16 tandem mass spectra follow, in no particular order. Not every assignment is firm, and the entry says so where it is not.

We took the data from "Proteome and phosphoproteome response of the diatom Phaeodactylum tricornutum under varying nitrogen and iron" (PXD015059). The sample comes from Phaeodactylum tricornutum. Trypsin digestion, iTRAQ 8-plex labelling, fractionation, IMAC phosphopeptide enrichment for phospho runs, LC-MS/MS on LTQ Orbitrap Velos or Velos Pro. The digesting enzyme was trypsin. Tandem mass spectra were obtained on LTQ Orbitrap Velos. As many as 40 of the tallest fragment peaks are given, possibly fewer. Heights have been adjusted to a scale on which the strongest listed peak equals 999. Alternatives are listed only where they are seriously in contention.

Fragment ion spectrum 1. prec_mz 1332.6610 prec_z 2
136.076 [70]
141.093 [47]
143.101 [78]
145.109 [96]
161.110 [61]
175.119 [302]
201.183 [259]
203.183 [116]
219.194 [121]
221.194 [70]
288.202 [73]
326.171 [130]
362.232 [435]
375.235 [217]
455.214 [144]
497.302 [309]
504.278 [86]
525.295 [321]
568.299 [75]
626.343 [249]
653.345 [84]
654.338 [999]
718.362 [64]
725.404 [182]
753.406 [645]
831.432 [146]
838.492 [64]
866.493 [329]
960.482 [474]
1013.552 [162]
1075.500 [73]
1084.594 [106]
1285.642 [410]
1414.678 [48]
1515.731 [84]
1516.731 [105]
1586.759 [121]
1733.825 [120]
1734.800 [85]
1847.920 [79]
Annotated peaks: y(1) (175.119), y(2) (288.202), y(3) (375.235), y(4) (504.278), b(1) (362.232), b(2) (525.295), b(3) (654.338), b(4) (753.406), b(5) (866.493), b(6) (1013.552), b(7) (1084.594), y(7)-CH4SO (831.432), y(8)-CH4SO (960.482), y(9)-CH4SO (1075.500), y(11)-CH4SO (1285.642), y(12)-CH4SO (1414.678), y(13)-CH4SO (1515.731), y(14)-CH4SO (1586.759), y(15)-CH4SO (1733.825), a(2) (497.302), a(3) (626.343), a(5) (838.492), int. PLD (326.171), int. EPLD (455.214), int. PLDEI (568.299), immonium Y (136.076), y(13)-CH4SO iso1 (1516.731)
Sequences that fit: {"[+304.2054]-GYEVLFATEPLDEIM[+15.9949]MESLR as its M+1 isotope": "55%", "[+304.2054]-GYEVLFATEPLDEIMM[+15.9949]ESLR as its M+1 isotope": "40%"}

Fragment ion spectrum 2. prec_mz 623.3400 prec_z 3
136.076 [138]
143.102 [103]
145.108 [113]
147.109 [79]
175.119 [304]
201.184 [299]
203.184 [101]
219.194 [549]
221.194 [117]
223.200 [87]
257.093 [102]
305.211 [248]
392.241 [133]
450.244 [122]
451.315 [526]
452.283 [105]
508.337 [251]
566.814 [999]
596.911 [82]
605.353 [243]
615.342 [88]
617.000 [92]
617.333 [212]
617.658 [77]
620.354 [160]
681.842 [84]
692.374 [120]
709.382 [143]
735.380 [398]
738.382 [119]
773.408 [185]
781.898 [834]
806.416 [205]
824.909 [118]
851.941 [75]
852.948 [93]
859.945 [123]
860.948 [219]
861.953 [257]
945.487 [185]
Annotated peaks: y(1) (175.119), y(3) (450.244), y(5) (692.374), y(9)++ (566.814), y(11)++ (681.842), y(12)++ (738.382), b(1) (392.241), b(3) (620.354), b(4) (735.380), b(5) (806.416), b(10)++ (709.382), b(11)++ (773.408), y(7)-NH3 (945.487), prec-H2O+++ (617.000), prec-NH3+++ (617.333), tag ion (305.211)
Sequences that fit: {"[+304.2054]-SIDDAVNRLEQFR as its M+1 isotope": "99%"}
PTMs: an iTRAQ 8-plex tag on the N-terminus | Backbone bonds with an ion: 9 of 12

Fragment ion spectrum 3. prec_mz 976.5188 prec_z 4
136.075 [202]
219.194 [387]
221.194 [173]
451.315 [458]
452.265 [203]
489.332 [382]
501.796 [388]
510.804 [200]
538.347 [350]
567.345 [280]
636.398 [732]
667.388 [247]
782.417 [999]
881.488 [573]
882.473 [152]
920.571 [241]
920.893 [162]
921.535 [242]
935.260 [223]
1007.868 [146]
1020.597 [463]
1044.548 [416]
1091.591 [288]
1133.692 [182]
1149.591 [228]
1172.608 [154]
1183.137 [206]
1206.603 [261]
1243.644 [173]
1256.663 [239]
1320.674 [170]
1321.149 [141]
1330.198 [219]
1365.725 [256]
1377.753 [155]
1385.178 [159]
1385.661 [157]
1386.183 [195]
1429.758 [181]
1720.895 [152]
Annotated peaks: y(1) (451.315), y(2) (538.347), y(3) (667.388), y(4) (782.417), y(5) (881.488), y(6) (1044.548), y(7) (1172.608), y(8) (1243.644), y(13)++ (1091.591), y(15)++ (1206.603), y(17)++ (1320.674), y(18)++ (1385.178), b(2) (489.332), b(3) (636.398), b(6) (921.535), b(7) (1020.597), b(8) (1133.692), b(10) (1377.753), b(13) (1720.895), b(16)++ (1183.137), b(17)++ (1256.663), b(18)++ (1330.198), b(19)++ (1365.725), b(20)++ (1429.758), immonium Y (136.075)
Sequences that fit: {"[+304.2054]-AIFPSTVLEDLDDPDK[+304.2054]FFAQYVDESK[+304.2054] as its M+1 isotope": "99%"}
PTMs: an iTRAQ 8-plex tag on the N-terminus, an iTRAQ 8-plex tag on K16 and an iTRAQ 8-plex tag on K26 | Backbone bonds with an ion: 19 of 25

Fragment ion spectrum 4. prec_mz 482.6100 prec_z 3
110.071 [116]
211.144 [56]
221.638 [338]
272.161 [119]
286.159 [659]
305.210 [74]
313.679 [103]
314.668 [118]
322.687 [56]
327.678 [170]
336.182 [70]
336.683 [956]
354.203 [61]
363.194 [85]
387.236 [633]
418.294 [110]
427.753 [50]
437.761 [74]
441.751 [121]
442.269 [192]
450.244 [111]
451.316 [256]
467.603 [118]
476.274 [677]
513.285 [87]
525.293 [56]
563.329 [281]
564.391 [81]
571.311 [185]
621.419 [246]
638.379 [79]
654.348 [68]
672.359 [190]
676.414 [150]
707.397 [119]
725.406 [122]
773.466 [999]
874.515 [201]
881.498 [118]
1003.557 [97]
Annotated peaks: y(3) (450.244), y(4) (563.329), y(5) (676.414), y(6) (773.466), y(6)++ (387.236), y(7) (874.515), y(7)++ (437.761), y(8) (1003.557), b(1) (442.269), b(1)++ (221.638), b(2) (571.311), b(2)++ (286.159), b(3) (672.359), b(3)++ (336.683), b(5)++ (441.751), b(3)-H2O (654.348), b(3)-H2O++ (327.678), prec-H2O+++ (476.274), int. PL (211.144), immonium H (110.071), tag ion (305.210)
Sequences that fit: {"[+304.2054]-HETPLLQFR as its M+1 isotope": "99%"}
PTMs: an iTRAQ 8-plex tag on the N-terminus | Backbone bonds with an ion: 6 of 8

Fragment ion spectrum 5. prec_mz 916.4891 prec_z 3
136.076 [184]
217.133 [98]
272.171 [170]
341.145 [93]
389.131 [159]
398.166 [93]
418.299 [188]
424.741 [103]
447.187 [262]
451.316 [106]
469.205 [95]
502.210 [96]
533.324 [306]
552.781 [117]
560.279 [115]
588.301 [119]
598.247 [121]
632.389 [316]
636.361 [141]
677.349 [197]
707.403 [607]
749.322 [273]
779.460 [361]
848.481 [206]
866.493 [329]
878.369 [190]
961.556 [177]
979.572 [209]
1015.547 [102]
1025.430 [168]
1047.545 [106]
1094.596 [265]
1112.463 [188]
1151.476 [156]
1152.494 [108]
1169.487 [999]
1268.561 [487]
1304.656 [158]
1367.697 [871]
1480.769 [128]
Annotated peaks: y(6) (677.349), y(9) (1015.547), b(3) (636.361), b(4) (707.403), b(8) (1047.545), b(11) (1304.656)
Sequences that fit: {"[+304.2054]-M[+15.9949]LAAPGGEGAEITTIQPLPFSDLV": "90%"}
PTMs: an iTRAQ 8-plex tag on the N-terminus and oxidation on M1 | Error: +1.8 ppm | Backbone bonds with an ion: 6 of 23 | Peptide ends: one end was not made by the enzyme

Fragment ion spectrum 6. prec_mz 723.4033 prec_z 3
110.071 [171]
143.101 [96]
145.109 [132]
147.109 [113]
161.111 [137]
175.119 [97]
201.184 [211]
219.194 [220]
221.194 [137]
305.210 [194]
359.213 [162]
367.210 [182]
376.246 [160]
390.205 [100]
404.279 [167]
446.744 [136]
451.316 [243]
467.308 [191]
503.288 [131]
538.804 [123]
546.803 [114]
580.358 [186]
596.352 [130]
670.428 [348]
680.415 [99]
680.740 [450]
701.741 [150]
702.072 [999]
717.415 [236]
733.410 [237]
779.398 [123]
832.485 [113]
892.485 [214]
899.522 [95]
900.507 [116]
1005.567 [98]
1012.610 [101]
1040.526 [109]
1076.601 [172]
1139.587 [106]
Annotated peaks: y(1) (451.316), y(2) (580.358), y(3) (717.415), y(3)++ (359.213), y(6)++ (546.803), b(1) (376.246), b(5) (779.398), b(6) (892.485), b(7) (1005.567), b(8) (1076.601), b(8)-CH4SO (1012.610), prec-CH4SO+++ (702.072), immonium H (110.071), tag ion (305.210)
Sequences that fit: {"[+304.2054]-AAQM[+15.9949]GILALM[+31.9898]VHEK[+304.2054]": "90%"}
PTMs: an iTRAQ 8-plex tag on the N-terminus, oxidation on M4, dioxidation on M10 and an iTRAQ 8-plex tag on K14 | Error: -3.4 ppm | Backbone bonds with an ion: 8 of 13

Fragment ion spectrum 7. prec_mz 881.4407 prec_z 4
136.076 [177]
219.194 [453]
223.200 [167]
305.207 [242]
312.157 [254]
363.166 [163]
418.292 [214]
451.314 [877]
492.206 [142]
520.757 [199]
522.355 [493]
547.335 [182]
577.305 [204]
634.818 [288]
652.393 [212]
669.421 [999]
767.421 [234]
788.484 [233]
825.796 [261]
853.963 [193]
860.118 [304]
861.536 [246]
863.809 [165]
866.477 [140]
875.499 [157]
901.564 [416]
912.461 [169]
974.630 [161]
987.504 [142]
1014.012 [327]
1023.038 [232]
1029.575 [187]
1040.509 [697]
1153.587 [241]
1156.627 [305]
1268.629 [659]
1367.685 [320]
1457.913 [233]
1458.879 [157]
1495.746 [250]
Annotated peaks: y(1) (451.314), y(2) (522.355), y(3) (669.421), y(6) (1029.575), y(15)++ (1014.012), b(3) (652.393), b(4) (767.421), b(7) (1040.509), b(8) (1153.587), b(9) (1268.629), b(10) (1367.685), b(11) (1495.746), immonium Y (136.076)
Sequences that fit: {"[+304.2054]-SLFDSGELDVQPDVYSYTTAM[+15.9949]NVFAK[+304.2054] as its M+1 isotope": "80%", "[+304.2054]-SLFDSGELDVQPDVYSYTTAM[+15.9949]N[+0.9840]VFAK[+304.2054]": "5%"}

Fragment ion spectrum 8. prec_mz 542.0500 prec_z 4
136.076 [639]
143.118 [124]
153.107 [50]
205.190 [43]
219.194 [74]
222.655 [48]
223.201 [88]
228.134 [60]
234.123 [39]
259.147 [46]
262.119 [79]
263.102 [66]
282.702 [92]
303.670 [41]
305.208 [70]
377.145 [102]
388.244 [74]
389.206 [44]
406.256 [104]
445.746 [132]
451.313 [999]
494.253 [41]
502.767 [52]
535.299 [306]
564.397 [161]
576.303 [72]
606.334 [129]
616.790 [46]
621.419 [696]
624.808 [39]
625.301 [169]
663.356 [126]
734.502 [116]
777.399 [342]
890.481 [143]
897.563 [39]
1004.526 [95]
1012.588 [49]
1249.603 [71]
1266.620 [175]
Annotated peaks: y(1) (451.313), y(2) (564.397), y(2)++ (282.702), y(3) (621.419), y(4) (734.502), y(5) (897.563), y(6) (1012.588), b(1) (406.256), b(2) (535.299), b(3) (606.334), b(4) (663.356), b(5) (777.399), b(6) (890.481), b(7) (1004.526), b(9) (1266.620), int. NL (228.134), int. NF-CO (234.123), int. NF (262.119), int. FD (263.102), int. NFD (377.145), immonium Y (136.076), tag ion (305.208)
Sequences that fit: {"[+304.2054]-TEAGNLNFDYLGLK[+304.2054] as its M+2 isotope": "99%"}
PTMs: an iTRAQ 8-plex tag on the N-terminus and an iTRAQ 8-plex tag on K14 | Backbone bonds with an ion: 13 of 13

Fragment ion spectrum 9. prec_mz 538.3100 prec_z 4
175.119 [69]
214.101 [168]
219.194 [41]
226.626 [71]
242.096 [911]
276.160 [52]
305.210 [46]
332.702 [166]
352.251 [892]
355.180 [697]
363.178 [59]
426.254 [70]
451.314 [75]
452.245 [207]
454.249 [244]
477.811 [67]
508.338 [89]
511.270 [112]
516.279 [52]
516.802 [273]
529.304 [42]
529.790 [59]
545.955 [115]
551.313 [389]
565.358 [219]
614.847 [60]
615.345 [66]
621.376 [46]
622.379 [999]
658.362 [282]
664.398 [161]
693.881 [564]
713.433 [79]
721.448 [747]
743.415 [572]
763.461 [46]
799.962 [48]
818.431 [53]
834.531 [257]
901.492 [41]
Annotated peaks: y(1) (451.314), y(5)++ (477.811), y(7)++ (614.847), y(8)++ (658.362), y(9)++ (693.881), y(10)++ (743.415), y(11)++ (799.962), b(1) (452.245), b(2) (551.313), b(3) (664.398), b(4) (763.461), tag ion (305.210), y(7)++ iso1 (615.345)
Sequences that fit: {"[+304.2054]-M[+15.9949]VLVASNC[+57.0215]PHLRK[+304.2054] as its M+1 isotope": "99%"}
PTMs: an iTRAQ 8-plex tag on the N-terminus, oxidation on M1, carbamidomethylation on C8 and an iTRAQ 8-plex tag on K13 | Backbone bonds with an ion: 8 of 12

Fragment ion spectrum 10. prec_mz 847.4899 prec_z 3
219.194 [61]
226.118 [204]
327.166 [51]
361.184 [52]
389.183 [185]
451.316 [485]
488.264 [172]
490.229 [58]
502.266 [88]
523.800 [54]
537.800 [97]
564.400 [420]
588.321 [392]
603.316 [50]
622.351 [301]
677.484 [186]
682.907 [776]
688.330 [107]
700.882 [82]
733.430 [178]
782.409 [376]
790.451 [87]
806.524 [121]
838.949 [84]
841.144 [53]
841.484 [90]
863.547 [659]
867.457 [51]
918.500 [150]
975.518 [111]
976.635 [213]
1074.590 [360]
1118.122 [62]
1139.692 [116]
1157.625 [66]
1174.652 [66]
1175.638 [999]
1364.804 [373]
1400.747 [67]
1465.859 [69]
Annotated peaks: y(1) (451.316), y(2) (564.400), y(3) (677.484), y(4) (806.524), y(5) (863.547), y(6) (976.635), y(7) (1139.692), y(9) (1364.804), y(9)++ (682.907), y(10) (1465.859), y(10)++ (733.430), b(3) (622.351), b(6) (918.500), b(7) (975.518), b(8) (1074.590), b(9) (1175.638), b(11) (1400.747), b(9)-H2O (1157.625), prec-H2O+++ (841.144), int. PQ (226.118), int. TPQ (327.166), int. PQY (389.183), int. TPQY (490.229), int. PQYL (502.266), int. PQYLGE (688.330), prec-H2O+++ iso1 (841.484)
Sequences that fit: {"[+304.2054]-GLM[+15.9949]PAQGVTPQYLGELIK[+304.2054] as its M+1 isotope": "99%"}
PTMs: an iTRAQ 8-plex tag on the N-terminus, oxidation on M3 and an iTRAQ 8-plex tag on K18 | Backbone bonds with an ion: 12 of 17

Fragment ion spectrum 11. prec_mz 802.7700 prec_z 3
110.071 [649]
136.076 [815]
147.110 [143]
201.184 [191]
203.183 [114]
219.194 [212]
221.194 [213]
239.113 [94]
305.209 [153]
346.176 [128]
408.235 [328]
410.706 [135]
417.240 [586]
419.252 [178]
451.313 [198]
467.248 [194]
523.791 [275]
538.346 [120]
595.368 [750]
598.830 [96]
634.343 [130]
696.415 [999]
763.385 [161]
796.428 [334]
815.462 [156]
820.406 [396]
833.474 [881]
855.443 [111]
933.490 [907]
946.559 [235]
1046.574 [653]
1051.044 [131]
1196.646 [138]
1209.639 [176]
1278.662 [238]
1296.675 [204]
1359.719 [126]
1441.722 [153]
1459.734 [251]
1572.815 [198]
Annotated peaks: y(1) (451.313), y(2) (538.346), y(3) (595.368), y(4) (696.415), y(5) (833.474), y(5)++ (417.240), y(6) (946.559), y(8) (1196.646), y(8)++ (598.830), y(9) (1359.719), b(1) (419.252), b(3) (634.343), b(4) (763.385), b(5) (820.406), b(6) (933.490), b(7) (1046.574), b(8) (1209.639), b(9) (1296.675), b(10) (1459.734), b(11) (1572.815), b(12)++ (855.443), y(5)-H2O (815.462), y(5)-H2O++ (408.235), b(9)-H2O (1278.662), b(10)-H2O (1441.722), prec-H2O+++ (796.428), int. HT (239.113), immonium H (110.071), immonium Y (136.076), tag ion (305.209)
Sequences that fit: {"[+304.2054]-NTNEGLIYSYIHTGSK[+304.2054] as its M+1 isotope": "99%"}
PTMs: an iTRAQ 8-plex tag on the N-terminus and an iTRAQ 8-plex tag on K16 | Backbone bonds with an ion: 14 of 15

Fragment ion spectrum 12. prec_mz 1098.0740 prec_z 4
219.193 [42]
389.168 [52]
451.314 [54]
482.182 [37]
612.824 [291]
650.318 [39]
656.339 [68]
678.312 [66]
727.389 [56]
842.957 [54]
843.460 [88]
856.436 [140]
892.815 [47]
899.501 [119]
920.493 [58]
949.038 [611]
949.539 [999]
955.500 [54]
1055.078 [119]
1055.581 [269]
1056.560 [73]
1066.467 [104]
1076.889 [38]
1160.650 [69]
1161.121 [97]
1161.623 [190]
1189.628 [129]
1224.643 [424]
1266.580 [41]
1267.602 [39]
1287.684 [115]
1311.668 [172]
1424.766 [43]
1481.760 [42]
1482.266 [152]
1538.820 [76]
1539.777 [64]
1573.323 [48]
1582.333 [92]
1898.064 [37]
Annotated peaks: y(1) (451.314), y(3) (727.389), y(4) (856.436), y(5) (955.500), y(6) (1056.560), y(8) (1224.643), y(8)++ (612.824), y(9) (1311.668), y(9)++ (656.339), y(10) (1424.766), y(11) (1539.777), b(13)++ (842.957), b(14)++ (899.501), b(15)++ (949.038), b(17)++ (1055.078), b(19)++ (1161.121), b(20)++ (1189.628), b(22)++ (1287.684), b(26)++ (1481.760), int. TTAD (389.168), b(13)++ iso1 (843.460), b(15)++ iso1 (949.539), b(17)++ iso1 (1055.581), b(19)++ iso1 (1161.623), b(26)++ iso1 (1482.266)
Sequences that fit: {"[+304.2054]-FGDIVLAGVELEHLVPDPDGPVTTADLSPATVEEM[+15.9949]K[+304.2054] as its M+3 isotope": "90%"}
PTMs: an iTRAQ 8-plex tag on the N-terminus, oxidation on M35 and an iTRAQ 8-plex tag on K36 | Backbone bonds with an ion: 16 of 35

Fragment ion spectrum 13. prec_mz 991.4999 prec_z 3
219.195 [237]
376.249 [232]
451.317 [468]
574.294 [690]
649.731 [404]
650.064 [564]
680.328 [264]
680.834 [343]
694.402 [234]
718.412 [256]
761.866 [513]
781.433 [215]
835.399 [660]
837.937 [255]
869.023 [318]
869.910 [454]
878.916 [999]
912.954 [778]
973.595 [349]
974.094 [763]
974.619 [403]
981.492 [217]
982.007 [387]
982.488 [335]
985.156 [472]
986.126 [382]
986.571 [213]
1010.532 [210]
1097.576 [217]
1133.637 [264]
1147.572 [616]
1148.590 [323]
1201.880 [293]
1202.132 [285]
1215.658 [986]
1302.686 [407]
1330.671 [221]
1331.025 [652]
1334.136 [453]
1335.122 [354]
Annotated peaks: y(11) (1215.658), y(12) (1302.686), y(16)++ (912.954), y(17)++ (981.492), b(1) (376.249), b(4) (718.412), b(6) (1010.532), b(7) (1147.572), b(7)++ (574.294), b(9)++ (680.328), b(10)++ (761.866), b(11)++ (835.399), b(12)++ (878.916), b(12)-H2O++ (869.910), prec-H2O+++ (985.156), b(9)++ iso1 (680.834)
Sequences that fit: {"[+304.2054]-AGVWYEHPDYFSPTAIDTLEISR as its M+1 isotope": "90%"}
PTMs: an iTRAQ 8-plex tag on the N-terminus | Backbone bonds with an ion: 8 of 22

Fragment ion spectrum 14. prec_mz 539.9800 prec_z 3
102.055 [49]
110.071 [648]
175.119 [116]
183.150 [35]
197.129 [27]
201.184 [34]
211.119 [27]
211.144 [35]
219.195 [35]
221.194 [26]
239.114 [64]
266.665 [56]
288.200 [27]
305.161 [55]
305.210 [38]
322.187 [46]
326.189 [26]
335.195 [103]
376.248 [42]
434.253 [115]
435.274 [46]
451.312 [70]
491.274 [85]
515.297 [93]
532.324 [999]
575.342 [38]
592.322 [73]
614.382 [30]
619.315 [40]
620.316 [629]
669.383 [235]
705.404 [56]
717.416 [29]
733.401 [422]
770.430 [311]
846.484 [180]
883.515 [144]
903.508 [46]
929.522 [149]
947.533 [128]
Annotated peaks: y(1) (175.119), y(2) (322.187), y(3) (435.274), y(4) (532.324), y(4)++ (266.665), y(5) (669.383), y(5)++ (335.195), y(6) (770.430), y(7) (883.515), b(1) (434.253), b(2) (491.274), b(3) (620.316), b(4) (733.401), b(5) (846.484), b(6) (947.533), y(2)-NH3 (305.161), y(4)-NH3 (515.297), b(6)-H2O (929.522), a(3) (592.322), a(4) (705.404), int. PI-CO (183.150), int. TH-CO (211.119), int. PI (211.144), int. TH (239.114), immonium E (102.055), immonium H (110.071), tag ion (305.210)
Sequences that fit: {"[+304.2054]-EGEILTHPIFR as its M+2 isotope": "99%"}
PTMs: an iTRAQ 8-plex tag on the N-terminus | Backbone bonds with an ion: 10 of 10

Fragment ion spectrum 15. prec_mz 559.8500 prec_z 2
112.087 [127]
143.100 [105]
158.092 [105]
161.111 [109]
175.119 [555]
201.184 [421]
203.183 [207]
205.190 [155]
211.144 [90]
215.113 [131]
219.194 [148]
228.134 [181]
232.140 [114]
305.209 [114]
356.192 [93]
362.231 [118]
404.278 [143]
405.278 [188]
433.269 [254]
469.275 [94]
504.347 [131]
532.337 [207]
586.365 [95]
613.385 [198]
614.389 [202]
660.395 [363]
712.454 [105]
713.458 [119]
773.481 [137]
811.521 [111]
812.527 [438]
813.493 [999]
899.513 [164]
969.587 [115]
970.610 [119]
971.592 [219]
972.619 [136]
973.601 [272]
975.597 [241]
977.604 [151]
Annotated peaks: y(1) (175.119), y(2) (232.140), y(5) (586.365), b(1) (362.231), b(2) (433.269), b(3) (532.337), b(4) (660.395), b(5) (773.481), y(1)-NH3 (158.092), y(2)-NH3 (215.113), a(2) (405.278), a(3) (504.347), immonium R-NH3 (112.087), tag ion (305.209)
Sequences that fit: {"[+304.2054]-GAVQLIGR as its M+1 isotope": "99%"}
PTMs: an iTRAQ 8-plex tag on the N-terminus | Backbone bonds with an ion: 7 of 7

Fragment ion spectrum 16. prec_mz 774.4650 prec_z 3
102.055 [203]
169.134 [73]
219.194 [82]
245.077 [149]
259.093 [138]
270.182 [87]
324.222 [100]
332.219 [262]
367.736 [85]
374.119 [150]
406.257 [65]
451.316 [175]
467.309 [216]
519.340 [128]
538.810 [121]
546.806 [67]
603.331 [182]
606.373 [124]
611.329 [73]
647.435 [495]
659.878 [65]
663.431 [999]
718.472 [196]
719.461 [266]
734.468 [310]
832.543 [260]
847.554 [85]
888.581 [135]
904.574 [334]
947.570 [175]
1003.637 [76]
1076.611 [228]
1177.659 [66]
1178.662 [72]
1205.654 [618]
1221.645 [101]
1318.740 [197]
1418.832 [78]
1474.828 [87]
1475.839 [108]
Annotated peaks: y(1) (451.316), y(3) (663.431), y(3)++ (332.219), y(4) (734.468), y(4)++ (367.736), y(5) (847.554), y(6) (904.574), y(7) (1003.637), b(1) (406.257), b(2) (519.340), b(3) (606.373), b(4) (719.461), b(5) (832.543), b(6) (947.570), b(7) (1076.611), b(8) (1205.654), b(9) (1318.740), b(11) (1474.828), a(8) (1177.659), int. DE (245.077), int. EE (259.093), int. LVG (270.182), int. DEE (374.119), immonium E (102.055), a(8) iso1 (1178.662), b(11) iso1 (1475.839)
Sequences that fit: {"[+304.2054]-TLSLLDEELVGLAP[+15.9949]VK[+304.2054]": "70%"}